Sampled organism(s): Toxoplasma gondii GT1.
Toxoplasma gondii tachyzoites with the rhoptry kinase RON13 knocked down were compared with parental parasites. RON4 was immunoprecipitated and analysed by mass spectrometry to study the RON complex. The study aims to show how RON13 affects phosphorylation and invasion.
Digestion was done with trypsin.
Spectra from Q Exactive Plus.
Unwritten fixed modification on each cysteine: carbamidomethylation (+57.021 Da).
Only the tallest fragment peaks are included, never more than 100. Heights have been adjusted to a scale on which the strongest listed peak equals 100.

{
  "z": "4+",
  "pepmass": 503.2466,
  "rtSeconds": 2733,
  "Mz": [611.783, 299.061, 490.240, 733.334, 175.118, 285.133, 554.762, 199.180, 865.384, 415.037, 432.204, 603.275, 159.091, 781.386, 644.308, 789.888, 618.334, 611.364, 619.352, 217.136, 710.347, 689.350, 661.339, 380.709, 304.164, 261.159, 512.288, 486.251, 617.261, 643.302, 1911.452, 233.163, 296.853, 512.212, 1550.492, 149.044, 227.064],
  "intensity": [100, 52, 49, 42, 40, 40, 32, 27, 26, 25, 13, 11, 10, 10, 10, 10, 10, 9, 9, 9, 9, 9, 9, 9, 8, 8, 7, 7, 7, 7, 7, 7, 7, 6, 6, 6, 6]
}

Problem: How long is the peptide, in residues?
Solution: Its length is 16 residues.

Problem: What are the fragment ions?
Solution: [(175.118, "y1 +R"), (304.164, "y2 +E"), (490.240, "y3 +W"), (865.384, "y6 +PYD"), (554.762, "y8++ +SR"), (611.783, "y9++ +N"), (733.334, "y12++ +GSV"), (789.888, "y13++ +L"), (432.204, "b3 +FFH"), (689.350, "b6 +LGS"), (603.275, "y9-NH3++"), (285.133, "FH internal"), (159.091, "Imm-W")]

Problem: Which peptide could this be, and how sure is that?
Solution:
1. FFHLGSVNSRPYDWER | very strong, 99%

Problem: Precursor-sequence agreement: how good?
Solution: The error is +1.4 ppm relative to the theoretical m/z of 503.2459.

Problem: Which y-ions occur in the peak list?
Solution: y1, y2, y3, y6, y8, y9, y12 and y13.

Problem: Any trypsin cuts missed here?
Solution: Zero.

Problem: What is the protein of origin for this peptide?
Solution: Cleft lip and palate transmembrane protein 1 (Clptm1) protein (TGGT1_299110, S7UMP9), residues 85 to 100.